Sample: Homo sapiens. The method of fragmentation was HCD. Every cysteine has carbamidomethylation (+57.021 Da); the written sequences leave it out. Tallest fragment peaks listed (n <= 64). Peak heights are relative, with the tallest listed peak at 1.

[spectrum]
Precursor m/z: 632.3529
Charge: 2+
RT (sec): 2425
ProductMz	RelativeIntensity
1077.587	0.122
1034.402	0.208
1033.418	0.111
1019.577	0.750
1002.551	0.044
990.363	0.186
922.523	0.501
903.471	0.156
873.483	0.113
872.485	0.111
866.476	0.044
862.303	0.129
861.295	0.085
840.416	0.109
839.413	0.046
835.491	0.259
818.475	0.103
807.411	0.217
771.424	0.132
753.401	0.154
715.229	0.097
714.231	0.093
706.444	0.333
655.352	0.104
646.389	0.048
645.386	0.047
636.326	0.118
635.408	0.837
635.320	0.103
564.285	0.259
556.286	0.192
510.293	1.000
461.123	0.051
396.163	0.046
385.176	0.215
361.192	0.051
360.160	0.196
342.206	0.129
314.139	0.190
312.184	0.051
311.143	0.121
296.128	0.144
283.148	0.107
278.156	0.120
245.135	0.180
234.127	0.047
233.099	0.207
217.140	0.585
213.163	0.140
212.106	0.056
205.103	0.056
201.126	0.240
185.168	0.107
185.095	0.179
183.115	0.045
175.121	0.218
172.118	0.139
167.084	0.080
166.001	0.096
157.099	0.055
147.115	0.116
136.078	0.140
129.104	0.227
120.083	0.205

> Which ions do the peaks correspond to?
y1 at 175.121 | y2 at 312.184 | y5 at 635.408 | y6 at 706.444 | y7 at 835.491 | y8 at 922.523 | y9 at 1019.577 | y9++ at 510.293 | b2 at 245.135 | y9-NH3 at 1002.551 | a2 at 217.140 | PS-CO internal at 157.099 | PS-H2O internal at 167.084 | PS internal at 185.095 | PSE-H2O internal at 296.128 | PSE internal at 314.139 | PSEA internal at 385.176

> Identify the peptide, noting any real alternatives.
MIPSEAPLLHR (0.99)